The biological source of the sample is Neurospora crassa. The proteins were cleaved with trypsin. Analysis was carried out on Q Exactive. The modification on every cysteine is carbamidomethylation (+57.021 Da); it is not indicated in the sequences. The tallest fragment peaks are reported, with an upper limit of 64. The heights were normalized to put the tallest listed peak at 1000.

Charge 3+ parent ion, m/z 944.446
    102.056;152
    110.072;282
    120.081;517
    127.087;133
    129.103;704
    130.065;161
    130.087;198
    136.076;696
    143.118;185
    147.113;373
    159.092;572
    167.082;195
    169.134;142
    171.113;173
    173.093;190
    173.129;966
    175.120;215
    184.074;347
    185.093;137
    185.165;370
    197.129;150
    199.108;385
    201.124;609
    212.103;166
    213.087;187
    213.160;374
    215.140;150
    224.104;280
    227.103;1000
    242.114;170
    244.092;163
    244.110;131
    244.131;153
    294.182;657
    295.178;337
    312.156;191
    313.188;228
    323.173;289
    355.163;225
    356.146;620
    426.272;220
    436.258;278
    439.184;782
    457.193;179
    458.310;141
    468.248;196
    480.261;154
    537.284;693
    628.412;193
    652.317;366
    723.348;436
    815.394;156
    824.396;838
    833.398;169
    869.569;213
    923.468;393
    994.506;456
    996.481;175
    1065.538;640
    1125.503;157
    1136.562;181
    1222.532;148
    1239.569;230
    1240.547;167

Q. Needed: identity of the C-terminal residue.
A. Lysine, K.

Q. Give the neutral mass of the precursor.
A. The neutral mass is 2830.316 Da, from (m/z − 1.00728) × 3.

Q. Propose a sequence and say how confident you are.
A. GPSVLSEYYENPEETAAAVTADGWFK - fairly confident

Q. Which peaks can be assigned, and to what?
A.
227.103	internal PE
173.129	internal LS-CO
824.396	y7
129.103	y1-H2O
136.076	imm Y
537.284	y4
294.182	y2
1065.538	y10
356.146	internal PEE
201.124	internal LS
159.092	imm W
120.081	imm F
994.506	y9
723.348	y6
923.468	y8
199.108	internal PE-CO
213.160	internal VL
147.113	y1
185.165	internal VL-CO
652.317	y5
323.173	b4-H2O
224.104	b3-H2O
436.258	b5-H2O
1239.569	b11
313.188	internal AAAV
130.087	y1-NH3
167.082	internal PS-H2O
173.093	internal TA
143.118	internal AV-CO
1136.562	y11
457.193	internal PEET
996.481	b9
171.113	internal AV
242.114	b3
833.398	b8
212.103	internal NP
244.092	internal EN
1125.503	b10
815.394	b8-H2O
480.261	y3
244.131	internal TAA
102.056	imm E
1222.532	b11-NH3
185.093	internal PS
127.087	a2
244.110	internal GW